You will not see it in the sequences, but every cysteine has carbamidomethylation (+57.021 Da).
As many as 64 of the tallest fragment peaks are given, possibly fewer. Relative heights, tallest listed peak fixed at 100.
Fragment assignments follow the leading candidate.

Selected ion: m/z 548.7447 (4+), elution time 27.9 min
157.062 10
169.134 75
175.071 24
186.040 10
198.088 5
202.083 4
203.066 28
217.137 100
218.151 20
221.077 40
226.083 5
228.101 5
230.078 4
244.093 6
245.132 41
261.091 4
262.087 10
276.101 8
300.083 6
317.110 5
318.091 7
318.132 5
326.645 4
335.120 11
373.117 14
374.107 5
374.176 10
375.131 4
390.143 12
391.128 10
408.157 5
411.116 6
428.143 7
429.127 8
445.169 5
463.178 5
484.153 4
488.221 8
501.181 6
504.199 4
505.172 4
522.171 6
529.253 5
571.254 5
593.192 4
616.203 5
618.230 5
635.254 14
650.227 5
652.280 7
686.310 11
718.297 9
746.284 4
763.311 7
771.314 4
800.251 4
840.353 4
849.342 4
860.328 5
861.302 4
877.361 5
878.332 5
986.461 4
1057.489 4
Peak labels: 218.151 y2 +AK, 686.310 y6, 986.461 y9 +SNV, 1057.489 y10 +A, 529.253 y10^2+, 175.071 b2 +SS, 718.297 b7, 849.342 b8 +M, 157.062 b2-H2O, 228.101 b3-H2O
What it could be:
1) SSANKDDMNTAASNVHESDAK: good, 90%
Modified residues: none
Molecular formula: C85H138N28O38S
Theoretical neutral mass: 2190.9448 Da
Mass error: +2.3 ppm
Matched intensity: 14%
Bond coverage: 7 of 20
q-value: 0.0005

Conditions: The sample was sourced from Bombyx mori. Experimental condition: material: whole animal; time: egg, freshly laid (white); stage: egg. The protease here was trypsin. For these measurements the instrument was Orbitrap Exploris 480 and fragmentation was done by HCD.